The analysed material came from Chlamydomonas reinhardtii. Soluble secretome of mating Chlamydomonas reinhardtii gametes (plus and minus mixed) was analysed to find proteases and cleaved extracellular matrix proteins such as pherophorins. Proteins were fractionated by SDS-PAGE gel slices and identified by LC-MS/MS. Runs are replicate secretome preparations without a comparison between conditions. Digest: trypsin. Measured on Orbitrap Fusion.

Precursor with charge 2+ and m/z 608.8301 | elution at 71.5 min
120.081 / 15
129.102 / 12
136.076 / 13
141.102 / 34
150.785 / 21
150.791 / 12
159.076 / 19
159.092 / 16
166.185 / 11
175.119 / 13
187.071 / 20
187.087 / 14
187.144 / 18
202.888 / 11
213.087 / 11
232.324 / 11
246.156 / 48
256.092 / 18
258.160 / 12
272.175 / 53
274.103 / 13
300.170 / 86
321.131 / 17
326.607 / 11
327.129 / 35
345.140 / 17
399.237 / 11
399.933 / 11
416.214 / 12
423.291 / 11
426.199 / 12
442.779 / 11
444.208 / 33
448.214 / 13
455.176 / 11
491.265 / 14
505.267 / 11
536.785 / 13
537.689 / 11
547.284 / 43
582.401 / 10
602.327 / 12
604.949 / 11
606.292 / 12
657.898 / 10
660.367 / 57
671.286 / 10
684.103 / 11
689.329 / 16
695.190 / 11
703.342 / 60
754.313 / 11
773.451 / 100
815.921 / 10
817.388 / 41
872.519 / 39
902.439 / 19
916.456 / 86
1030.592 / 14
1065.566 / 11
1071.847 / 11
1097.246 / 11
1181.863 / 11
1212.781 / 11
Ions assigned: y1 at 175.119; y2 at 246.156; y4 at 448.214; y5 at 547.284; y6 at 660.367; y7 at 773.451; y8 at 872.519; y10 at 1030.592; b2 at 187.071; b3 at 274.103; b4 at 345.140; b5 at 444.208; b3-H2O at 256.092; b4-H2O at 327.129; b5-H2O at 426.199; a2 at 159.076; a5 at 416.214
Hits:
1) DASAVILVSDAR - confident, 99%
Elemental formula: C51H89N15O19
Error: -0.2 ppm
Protein: Peptidase M20 dimerisation domain-containing protein (CHLRE_13g607000v5, A0A2K3D1J2)
Location: 307-318
Measured neutral mass: 1215.646 Da
Order not shown by the fragments: D1-A2, S9-D10